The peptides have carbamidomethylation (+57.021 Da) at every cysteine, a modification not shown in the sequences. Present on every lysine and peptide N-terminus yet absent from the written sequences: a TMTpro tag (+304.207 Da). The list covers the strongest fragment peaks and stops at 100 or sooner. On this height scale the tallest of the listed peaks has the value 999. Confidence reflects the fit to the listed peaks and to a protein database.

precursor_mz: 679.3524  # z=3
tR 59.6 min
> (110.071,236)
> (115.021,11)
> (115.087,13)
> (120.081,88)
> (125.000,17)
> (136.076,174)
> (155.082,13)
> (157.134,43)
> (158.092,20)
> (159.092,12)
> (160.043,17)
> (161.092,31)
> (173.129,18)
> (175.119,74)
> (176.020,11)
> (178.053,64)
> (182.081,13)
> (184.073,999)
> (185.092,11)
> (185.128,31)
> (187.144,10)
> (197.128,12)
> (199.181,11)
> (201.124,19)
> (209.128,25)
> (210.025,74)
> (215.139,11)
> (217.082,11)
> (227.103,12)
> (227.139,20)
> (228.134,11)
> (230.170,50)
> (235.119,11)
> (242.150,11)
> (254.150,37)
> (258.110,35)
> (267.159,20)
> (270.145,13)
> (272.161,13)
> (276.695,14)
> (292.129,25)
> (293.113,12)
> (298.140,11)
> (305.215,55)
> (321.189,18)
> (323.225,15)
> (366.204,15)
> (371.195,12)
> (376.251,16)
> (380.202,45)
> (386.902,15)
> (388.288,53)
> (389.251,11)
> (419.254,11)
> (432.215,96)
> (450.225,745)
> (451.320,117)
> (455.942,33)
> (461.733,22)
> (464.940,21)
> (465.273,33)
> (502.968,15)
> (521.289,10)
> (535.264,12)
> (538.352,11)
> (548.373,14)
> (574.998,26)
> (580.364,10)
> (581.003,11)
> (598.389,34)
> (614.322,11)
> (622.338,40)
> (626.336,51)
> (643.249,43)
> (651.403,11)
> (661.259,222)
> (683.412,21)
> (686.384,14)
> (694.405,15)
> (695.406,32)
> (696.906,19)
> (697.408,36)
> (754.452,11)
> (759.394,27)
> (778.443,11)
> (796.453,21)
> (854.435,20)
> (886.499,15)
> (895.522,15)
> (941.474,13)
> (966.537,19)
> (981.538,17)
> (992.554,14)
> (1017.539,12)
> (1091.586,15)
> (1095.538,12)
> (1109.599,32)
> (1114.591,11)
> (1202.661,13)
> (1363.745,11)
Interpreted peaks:
451.320 y1
580.364 y2
694.405 y3
854.435 y4
1114.591 y6
521.289 b2
622.338 b3
759.394 b4
380.202 b4++
461.733 b5++
535.264 b6++
371.195 b4-H2O++
110.071 H immonium
120.081 F immonium
136.076 Y immonium
305.215 tag ion
First choice: SETHYFLCNEK
Confidence: 99%
Mods: only the fixed ones
Chemical formula: C78[13C]14H140N18[15N]4O27S
Calculated monoisotopic mass: 2035.0330 Da
Error: +1.2 ppm
Backbone bonds with an ion: 9 of 10
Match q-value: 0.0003
From protein: Complement component C1q receptor (Cd93, O89103)
Residues: 230-240
Organism: Mus musculus
Observed mass: 2035.035 Da
Order not shown by the fragments: S1-E2

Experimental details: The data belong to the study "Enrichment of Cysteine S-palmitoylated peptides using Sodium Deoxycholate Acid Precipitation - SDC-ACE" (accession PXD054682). Organisms in this study: Acyrthosiphon pisum and Mus musculus. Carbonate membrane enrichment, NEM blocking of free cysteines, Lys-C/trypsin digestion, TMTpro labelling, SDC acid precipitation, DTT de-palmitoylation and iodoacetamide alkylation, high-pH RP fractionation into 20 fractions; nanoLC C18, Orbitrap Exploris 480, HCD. Conditions of this sample: material: tissue membrane protein fraction (pooled TMT mix of six tissues); tmt channels: kidney, heart, brain, liver, brown adipose tissue, white adipose tissue (2 replicates each), tissue mixture; extract: SDC-ACE enriched de-palmitoylated peptides; method: TMTpro labelling, high pH RP fractionation, Orbitrap Exploris 480, HCD; fraction: high pH fraction 05. Protease used: trypsin. Note that fragmentation was by HCD.